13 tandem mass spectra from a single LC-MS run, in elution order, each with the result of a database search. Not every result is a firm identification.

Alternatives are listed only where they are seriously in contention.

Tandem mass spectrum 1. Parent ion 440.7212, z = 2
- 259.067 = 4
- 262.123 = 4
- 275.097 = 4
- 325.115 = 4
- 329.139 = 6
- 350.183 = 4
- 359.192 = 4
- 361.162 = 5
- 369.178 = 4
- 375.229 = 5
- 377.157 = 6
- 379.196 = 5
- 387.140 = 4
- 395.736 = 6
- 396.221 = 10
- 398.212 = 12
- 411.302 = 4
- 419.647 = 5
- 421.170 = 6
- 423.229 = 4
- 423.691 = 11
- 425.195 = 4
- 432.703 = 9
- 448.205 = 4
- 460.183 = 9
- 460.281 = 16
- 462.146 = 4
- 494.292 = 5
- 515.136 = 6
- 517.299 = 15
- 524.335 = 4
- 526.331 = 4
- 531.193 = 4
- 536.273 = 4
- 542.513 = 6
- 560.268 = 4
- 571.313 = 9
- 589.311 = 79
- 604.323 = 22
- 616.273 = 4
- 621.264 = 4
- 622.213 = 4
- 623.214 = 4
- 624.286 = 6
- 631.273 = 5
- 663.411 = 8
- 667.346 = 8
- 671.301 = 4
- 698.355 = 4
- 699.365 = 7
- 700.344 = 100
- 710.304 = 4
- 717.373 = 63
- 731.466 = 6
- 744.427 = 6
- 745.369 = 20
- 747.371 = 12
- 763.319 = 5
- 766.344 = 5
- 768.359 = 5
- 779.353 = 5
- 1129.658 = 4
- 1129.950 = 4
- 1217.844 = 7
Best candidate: YQEAIEK 0.70
Precursor neutral mass: 879.428 Da
Peak assignments: y6-H2O++ at 350.183, y6++ at 359.192, b3+ at 421.170, y4+ at 460.281, y5-H2O+ at 571.313, y5+ at 589.311, y6-H2O+ at 699.365, y6-NH3+ at 700.344, y6+ at 717.373

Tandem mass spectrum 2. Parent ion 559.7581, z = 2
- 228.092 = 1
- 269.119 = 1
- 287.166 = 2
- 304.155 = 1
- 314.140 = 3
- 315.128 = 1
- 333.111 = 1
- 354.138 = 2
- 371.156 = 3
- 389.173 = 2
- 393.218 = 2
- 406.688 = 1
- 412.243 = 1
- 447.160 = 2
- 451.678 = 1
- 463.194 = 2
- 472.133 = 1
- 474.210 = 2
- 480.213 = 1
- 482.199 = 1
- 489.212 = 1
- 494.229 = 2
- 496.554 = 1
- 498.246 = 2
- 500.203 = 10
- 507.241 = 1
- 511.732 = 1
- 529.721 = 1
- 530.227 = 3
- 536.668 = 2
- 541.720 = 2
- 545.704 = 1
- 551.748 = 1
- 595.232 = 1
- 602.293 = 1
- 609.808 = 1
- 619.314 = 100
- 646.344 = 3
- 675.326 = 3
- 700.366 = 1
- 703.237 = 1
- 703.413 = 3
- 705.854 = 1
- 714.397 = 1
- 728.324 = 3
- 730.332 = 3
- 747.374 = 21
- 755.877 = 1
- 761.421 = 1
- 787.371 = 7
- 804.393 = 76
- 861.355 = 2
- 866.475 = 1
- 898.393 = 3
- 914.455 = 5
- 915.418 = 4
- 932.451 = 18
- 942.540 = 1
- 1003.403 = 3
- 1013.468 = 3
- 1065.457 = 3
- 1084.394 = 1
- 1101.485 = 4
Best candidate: DAQGQPEAFR 0.99
Precursor error: -12.1 ppm; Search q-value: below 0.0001; Precursor neutral mass: 1117.502 Da
Peak assignments: b3+ at 315.128, b4-H2O+ at 354.138, y3+ at 393.218, b5-H2O+ at 482.199, b5+ at 500.203, y5-NH3+ at 602.293, y5+ at 619.314, y6+ at 747.374, y7-NH3+ at 787.371, y7+ at 804.393, y8-H2O+ at 914.455, y8-NH3+ at 915.418, y8+ at 932.451

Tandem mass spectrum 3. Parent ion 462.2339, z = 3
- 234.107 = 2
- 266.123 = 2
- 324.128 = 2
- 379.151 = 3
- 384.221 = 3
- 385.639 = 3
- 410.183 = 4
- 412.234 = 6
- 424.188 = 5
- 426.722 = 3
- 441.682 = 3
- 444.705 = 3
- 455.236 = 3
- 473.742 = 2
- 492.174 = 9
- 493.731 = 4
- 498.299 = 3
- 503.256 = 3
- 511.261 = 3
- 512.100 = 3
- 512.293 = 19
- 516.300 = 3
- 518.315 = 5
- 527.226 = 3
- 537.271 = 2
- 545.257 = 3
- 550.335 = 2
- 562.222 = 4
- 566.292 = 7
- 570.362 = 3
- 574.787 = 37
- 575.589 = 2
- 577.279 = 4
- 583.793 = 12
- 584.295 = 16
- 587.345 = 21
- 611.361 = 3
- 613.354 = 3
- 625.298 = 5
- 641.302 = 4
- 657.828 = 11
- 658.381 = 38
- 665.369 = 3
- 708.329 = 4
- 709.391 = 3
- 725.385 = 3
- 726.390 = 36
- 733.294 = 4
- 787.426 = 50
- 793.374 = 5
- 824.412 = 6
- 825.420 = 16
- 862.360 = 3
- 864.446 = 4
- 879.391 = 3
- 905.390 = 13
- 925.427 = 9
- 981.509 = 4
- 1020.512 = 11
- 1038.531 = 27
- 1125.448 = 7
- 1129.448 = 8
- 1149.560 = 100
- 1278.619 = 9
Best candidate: AFQGGHEAAEVLR 0.99
Precursor error: -7.0 ppm; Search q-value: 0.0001; Protein: FAD-binding PCMH-type domain-containing protein (PDIGIT_LOCUS13729, A0A9W4XQH9); Precursor neutral mass: 1383.680 Da
Peak assignments: int(GHE) at 324.128, y4-H2O+ at 498.299, y10-NH3++ at 511.261, y11-H2O++ at 574.787, y11++ at 583.793, y11++ isotope at 584.295, y5+ at 587.345, y6+ at 658.381, y7+ at 787.426, y9+ at 981.509, y10-H2O+ at 1020.512, y10+ at 1038.531, y11-NH3+ at 1149.560

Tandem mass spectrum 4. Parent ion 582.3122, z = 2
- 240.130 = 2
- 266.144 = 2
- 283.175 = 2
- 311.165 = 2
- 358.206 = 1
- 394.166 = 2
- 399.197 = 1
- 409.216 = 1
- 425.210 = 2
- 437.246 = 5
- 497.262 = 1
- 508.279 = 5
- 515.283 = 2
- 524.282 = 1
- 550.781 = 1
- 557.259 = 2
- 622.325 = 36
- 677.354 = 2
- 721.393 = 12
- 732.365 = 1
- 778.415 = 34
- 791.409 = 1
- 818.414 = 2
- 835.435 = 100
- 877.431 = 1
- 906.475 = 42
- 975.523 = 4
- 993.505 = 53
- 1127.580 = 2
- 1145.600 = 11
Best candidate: GLSAGGVNAVYR 0.99
Precursor error: +0.3 ppm; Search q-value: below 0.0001; Protein: Malate dehydrogenase (PDIGIT_LOCUS148, A0A9W4U1H9); Precursor neutral mass: 1162.610 Da
Peak assignments: b3-H2O+ at 240.130, b4-H2O+ at 311.165, b6-H2O+ at 425.210, y3+ at 437.246, y10++ at 497.262, y4+ at 508.279, b7-H2O+ at 524.282, y5+ at 622.325, y6+ at 721.393, y7+ at 778.415, y8-NH3+ at 818.414, y8+ at 835.435, y9+ at 906.475, y10+ at 993.505

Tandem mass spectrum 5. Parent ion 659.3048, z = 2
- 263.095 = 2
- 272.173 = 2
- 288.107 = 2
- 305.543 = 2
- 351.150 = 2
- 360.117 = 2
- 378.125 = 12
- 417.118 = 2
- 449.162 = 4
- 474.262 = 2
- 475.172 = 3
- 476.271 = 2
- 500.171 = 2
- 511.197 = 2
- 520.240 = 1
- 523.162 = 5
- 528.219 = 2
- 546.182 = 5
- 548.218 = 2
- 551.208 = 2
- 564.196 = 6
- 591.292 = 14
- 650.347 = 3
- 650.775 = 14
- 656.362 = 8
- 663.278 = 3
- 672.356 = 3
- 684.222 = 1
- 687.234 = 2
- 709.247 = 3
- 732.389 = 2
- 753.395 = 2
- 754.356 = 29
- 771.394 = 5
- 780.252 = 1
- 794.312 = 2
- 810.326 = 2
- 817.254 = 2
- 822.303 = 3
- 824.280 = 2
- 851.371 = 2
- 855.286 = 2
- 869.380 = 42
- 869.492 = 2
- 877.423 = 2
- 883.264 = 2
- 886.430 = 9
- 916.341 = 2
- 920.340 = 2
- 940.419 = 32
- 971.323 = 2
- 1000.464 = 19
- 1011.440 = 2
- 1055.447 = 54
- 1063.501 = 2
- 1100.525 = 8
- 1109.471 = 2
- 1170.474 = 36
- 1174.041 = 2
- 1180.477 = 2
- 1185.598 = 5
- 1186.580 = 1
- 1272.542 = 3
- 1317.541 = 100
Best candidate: MSVNDDGDVIPR 0.90
Precursor error: -6.1 ppm; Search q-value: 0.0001; Protein: K Homology domain-containing protein (PDIGIT_LOCUS6228, A0A9W4UE15); Precursor neutral mass: 1316.595 Da
Peak assignments: y2+ at 272.173, y6+ at 656.362, y7-H2O+ at 753.395, y7+ at 771.394, b8-NH3+ at 817.254, y8+ at 886.430, b9-NH3+ at 916.341, y9+ at 1000.464, y11+ at 1186.580

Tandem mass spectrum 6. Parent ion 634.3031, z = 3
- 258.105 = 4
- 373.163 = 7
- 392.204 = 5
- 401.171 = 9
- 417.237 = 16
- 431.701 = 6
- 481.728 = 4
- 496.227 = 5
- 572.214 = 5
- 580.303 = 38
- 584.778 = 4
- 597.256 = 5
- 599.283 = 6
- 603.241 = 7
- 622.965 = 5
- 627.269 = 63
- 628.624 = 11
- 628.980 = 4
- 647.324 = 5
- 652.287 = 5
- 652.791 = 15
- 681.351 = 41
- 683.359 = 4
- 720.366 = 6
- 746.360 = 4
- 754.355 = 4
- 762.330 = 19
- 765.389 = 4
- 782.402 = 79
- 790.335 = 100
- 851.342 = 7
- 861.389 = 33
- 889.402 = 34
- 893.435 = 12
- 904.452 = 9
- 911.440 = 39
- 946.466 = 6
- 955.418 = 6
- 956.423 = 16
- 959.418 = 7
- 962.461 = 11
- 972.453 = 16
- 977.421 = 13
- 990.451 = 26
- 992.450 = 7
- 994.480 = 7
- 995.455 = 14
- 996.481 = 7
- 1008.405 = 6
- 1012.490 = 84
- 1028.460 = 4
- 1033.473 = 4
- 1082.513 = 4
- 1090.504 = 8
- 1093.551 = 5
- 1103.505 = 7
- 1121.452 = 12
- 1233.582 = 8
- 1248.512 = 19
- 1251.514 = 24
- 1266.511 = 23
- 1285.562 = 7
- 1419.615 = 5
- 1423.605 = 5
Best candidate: DREPEYVTETTYIER 0.99
Precursor error: +1.3 ppm; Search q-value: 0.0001; Protein: Mitochondrial glycine transporter (PDIGIT_LOCUS828, A0A9W4XGL9); Precursor neutral mass: 1899.887 Da
Peak assignments: b3+ at 401.171, y4+ at 580.303, b5+ at 627.269, p-NH3+++ at 628.624, b11-H2O++ at 652.287, b11-NH3++ at 652.791, y5+ at 681.351, y6+ at 782.402, b6+ at 790.335, b7+ at 889.402, y14++ at 893.435, y7+ at 911.440, b8-H2O+ at 972.453, b8+ at 990.451, y8-H2O+ at 994.480, y8-NH3+ at 995.455, y8+ at 1012.490, y9-H2O+ at 1093.551

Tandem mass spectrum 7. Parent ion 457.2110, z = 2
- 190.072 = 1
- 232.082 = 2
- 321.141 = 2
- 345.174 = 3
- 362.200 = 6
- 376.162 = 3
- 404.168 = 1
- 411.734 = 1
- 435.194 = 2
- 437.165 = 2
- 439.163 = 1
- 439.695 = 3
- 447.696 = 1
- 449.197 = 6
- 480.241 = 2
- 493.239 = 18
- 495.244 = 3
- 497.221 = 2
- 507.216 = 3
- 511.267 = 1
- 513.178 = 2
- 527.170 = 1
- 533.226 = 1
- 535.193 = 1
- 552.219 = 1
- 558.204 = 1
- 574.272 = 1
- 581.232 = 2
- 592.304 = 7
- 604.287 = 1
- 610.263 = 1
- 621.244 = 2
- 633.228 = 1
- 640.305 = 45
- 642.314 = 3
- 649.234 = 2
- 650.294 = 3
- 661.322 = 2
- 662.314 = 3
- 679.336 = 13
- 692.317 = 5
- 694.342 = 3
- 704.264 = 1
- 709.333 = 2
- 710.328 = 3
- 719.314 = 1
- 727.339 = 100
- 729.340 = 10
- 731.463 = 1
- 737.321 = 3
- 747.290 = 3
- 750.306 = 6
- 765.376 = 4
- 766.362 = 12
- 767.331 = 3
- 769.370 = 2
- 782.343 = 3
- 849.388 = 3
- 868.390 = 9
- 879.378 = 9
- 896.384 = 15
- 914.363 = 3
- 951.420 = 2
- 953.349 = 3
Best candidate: WSFMNTK 0.99
Precursor error: -9.8 ppm; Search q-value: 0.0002; Protein: NADH dehydrogenase [ubiquinone] flavoprotein 1, mitochondrial (PDIGIT_LOCUS3753, A0A9W4XJF3); Precursor neutral mass: 912.407 Da
Peak assignments: y3-NH3+ at 345.174, y3+ at 362.200, y4+ at 493.239, b4+ at 552.219, y5+ at 640.305, b5-NH3+ at 649.234, y6-H2O+ at 709.333, y6+ at 727.339

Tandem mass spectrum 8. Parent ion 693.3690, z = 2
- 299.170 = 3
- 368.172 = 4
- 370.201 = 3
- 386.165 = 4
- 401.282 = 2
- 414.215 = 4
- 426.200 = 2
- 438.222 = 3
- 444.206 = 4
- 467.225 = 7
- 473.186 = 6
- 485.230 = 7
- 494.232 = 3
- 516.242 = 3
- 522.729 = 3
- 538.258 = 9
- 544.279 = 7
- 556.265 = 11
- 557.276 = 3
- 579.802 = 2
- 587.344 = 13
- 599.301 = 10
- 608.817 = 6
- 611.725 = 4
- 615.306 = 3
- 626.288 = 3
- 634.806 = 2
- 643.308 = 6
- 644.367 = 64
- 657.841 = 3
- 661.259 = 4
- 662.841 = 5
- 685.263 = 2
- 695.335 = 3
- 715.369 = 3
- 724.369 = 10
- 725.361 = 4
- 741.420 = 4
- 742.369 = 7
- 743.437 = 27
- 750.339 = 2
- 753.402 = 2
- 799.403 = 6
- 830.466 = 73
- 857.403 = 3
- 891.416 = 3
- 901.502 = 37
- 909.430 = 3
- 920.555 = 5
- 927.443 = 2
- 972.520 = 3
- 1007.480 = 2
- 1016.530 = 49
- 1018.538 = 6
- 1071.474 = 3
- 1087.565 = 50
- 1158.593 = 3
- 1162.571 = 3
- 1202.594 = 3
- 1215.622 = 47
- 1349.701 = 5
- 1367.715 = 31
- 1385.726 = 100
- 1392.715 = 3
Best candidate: AVGAADASVGGELIR 0.99
Precursor error: -5.5 ppm; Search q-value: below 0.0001; Protein: NAD(P)-binding protein (PDIGIT_LOCUS10267, A0A9W4XMM4); Precursor neutral mass: 1384.723 Da
Peak assignments: b4+ at 299.170, b5+ at 370.201, y3+ at 401.282, b6-H2O+ at 467.225, b6+ at 485.230, b7-H2O+ at 538.258, y11++ at 544.279, b7+ at 556.265, y12++ at 579.802, y5+ at 587.344, y13-H2O++ at 599.301, a8+ at 615.306, b8+ at 643.308, y6+ at 644.367, y14++ at 657.841, b9-H2O+ at 724.369, b9+ at 742.369, y7+ at 743.437, b10+ at 799.403, y8+ at 830.466, y9+ at 901.502, y10+ at 1016.530, y11+ at 1087.565, y12+ at 1158.593, y13+ at 1215.622, p+ at 1385.726

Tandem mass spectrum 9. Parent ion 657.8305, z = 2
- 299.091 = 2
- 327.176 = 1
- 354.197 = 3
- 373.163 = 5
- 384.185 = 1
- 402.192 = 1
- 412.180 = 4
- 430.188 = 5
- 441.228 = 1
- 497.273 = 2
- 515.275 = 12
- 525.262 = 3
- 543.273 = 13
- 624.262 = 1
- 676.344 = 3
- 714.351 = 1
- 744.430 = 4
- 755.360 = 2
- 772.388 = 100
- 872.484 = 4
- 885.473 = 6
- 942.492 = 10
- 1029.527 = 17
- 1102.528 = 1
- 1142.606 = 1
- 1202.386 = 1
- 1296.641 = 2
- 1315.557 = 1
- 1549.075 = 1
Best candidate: DGLSGIPNDAVTR 0.90
Precursor error: -8.4 ppm; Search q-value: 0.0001; Protein: Uncharacterized protein (PDIGIT_LOCUS5771, A0A9W4UD58); Precursor neutral mass: 1313.646 Da
Peak assignments: a5+ at 402.192, b5-H2O+ at 412.180, b5+ at 430.188, a6+ at 515.275, b6-H2O+ at 525.262, b6+ at 543.273, y7-NH3+ at 755.360, y7+ at 772.388, y8+ at 885.473, y9+ at 942.492, y10+ at 1029.527, y11+ at 1142.606

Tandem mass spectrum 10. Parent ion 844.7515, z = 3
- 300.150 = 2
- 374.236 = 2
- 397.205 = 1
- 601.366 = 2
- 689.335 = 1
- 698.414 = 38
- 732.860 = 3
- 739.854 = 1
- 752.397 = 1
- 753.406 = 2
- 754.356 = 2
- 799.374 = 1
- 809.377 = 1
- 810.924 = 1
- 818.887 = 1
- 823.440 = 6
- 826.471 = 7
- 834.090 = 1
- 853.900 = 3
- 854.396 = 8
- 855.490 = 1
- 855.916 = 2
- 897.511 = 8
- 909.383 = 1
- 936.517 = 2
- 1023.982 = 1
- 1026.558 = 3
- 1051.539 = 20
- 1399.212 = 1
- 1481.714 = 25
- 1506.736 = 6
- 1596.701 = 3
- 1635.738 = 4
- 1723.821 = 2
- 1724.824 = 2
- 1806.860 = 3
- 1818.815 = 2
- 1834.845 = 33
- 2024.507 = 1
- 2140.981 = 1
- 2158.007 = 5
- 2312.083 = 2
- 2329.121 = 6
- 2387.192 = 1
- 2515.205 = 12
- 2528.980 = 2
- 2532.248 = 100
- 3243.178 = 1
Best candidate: ARPTPTGAALDPNDEEAQPGGLGLGK 0.90
Precursor error: -11.4 ppm; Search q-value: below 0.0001; Protein: Peptide transporter PTR2-A (PDIGIT_LOCUS1257, A0A9W4U4Y9); Precursor neutral mass: 2531.233 Da
Peak assignments: y4+ at 374.236, int(PTPT) at 397.205, y7+ at 601.366, b14++ at 689.335, y8+ at 698.414, b8+ at 752.397, b16-H2O++ at 809.377, b9+ at 823.440, y9+ at 826.471, b17++ at 853.900, y10+ at 897.511, b10+ at 936.517, y11+ at 1026.558, b11+ at 1051.539, y15+ at 1481.714, b16+ at 1635.738, b18+ at 1834.845, b22-H2O+ at 2140.981, b24-NH3+ at 2312.083, b24+ at 2329.121, p+ at 2532.248

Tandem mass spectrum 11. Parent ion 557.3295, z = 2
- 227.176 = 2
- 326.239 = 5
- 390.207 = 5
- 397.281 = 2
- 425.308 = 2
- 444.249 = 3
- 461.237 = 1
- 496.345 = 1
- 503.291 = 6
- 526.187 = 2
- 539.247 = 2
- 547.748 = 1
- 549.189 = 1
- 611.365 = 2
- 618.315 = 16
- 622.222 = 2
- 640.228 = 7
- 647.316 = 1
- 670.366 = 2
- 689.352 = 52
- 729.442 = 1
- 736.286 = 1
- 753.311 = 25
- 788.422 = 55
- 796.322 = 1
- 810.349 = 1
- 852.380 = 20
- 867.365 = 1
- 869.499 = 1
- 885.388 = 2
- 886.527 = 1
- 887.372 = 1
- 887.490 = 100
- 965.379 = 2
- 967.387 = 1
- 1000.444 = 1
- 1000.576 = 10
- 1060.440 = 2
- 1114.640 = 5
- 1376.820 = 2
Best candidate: IIVVADLGGTR 0.99
Precursor error: -9.8 ppm; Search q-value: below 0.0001; Protein: Uncharacterized protein (PDIGIT_LOCUS10910, A0A9W4UKS9); Precursor neutral mass: 1112.644 Da
Peak assignments: b2+ at 227.176, b3+ at 326.239, y4+ at 390.207, b4+ at 425.308, y9++ at 444.249, b5+ at 496.345, y5+ at 503.291, b6+ at 611.365, y6+ at 618.315, y7+ at 689.352, y8+ at 788.422, y9+ at 887.490, y10+ at 1000.576

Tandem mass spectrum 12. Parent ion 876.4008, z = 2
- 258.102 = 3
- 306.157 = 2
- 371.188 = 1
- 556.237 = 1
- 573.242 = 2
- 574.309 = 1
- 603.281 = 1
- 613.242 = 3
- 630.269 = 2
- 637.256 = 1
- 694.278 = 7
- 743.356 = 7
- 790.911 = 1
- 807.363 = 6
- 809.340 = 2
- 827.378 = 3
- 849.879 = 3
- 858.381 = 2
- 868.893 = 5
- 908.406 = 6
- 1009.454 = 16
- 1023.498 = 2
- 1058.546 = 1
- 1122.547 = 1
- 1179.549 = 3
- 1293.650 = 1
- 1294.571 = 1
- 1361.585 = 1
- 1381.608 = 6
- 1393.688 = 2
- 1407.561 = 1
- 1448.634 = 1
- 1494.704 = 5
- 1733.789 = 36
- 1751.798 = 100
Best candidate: QEISDGITTLGDTDMR 0.99
Precursor error: -9.9 ppm; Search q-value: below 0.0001; Protein: Bromodomain-containing protein (PDIGIT_LOCUS1514, A0A9W4U306); Precursor neutral mass: 1750.787 Da
Peak assignments: b2+ at 258.102, y2+ at 306.157, b3+ at 371.188, b5+ at 573.242, b6-NH3+ at 613.242, b6+ at 630.269, y5+ at 637.256, y6+ at 694.278, b7+ at 743.356, y7+ at 807.363, b8-NH3+ at 827.378, y8+ at 908.406, y9+ at 1009.454, b10+ at 1058.546, y10+ at 1122.547, y11+ at 1179.549, y12+ at 1294.571, y13+ at 1381.608, y14+ at 1494.704, p+ at 1751.798

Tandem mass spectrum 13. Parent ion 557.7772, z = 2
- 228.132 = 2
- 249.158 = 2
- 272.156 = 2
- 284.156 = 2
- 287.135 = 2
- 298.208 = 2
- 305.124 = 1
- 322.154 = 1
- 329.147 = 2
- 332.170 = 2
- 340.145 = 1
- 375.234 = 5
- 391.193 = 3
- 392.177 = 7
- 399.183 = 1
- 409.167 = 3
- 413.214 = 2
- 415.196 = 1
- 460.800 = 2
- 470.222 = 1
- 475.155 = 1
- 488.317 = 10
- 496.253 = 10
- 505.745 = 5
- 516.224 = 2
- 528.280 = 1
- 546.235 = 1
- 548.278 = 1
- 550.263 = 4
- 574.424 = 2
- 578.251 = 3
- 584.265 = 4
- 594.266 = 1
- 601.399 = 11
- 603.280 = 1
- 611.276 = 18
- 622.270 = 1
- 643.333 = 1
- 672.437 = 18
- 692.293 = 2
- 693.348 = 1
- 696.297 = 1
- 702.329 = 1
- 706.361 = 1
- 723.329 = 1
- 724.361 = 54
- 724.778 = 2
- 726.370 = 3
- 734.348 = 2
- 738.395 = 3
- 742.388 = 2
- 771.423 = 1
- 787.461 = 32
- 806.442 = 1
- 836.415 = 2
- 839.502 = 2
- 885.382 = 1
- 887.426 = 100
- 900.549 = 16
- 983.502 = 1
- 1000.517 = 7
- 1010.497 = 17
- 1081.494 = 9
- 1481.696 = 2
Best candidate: NLYIDWYK 0.99
Precursor error: -8.6 ppm; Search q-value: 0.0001; Protein: Peptide hydrolase (PDIGIT_LOCUS10627, A0A9W4UK89); Precursor neutral mass: 1113.540 Da
Peak assignments: b2+ at 228.132, b3+ at 391.193, int(YID) at 392.177, int(IDW) at 415.196, y3+ at 496.253, y4+ at 611.276, y5-H2O+ at 706.361, y5+ at 724.361, y6+ at 887.426, y7+ at 1000.517

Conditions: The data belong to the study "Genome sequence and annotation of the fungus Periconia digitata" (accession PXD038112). The sample was sourced from Periconia digitata. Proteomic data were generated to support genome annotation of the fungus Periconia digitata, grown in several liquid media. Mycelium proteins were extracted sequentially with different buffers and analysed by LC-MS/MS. Sample details: strain: Y3 (CNCM I-4278); material: mycelium. The peptides result from digestion with trypsin. The mass spectrometer used for acquisition was timsTOF Pro.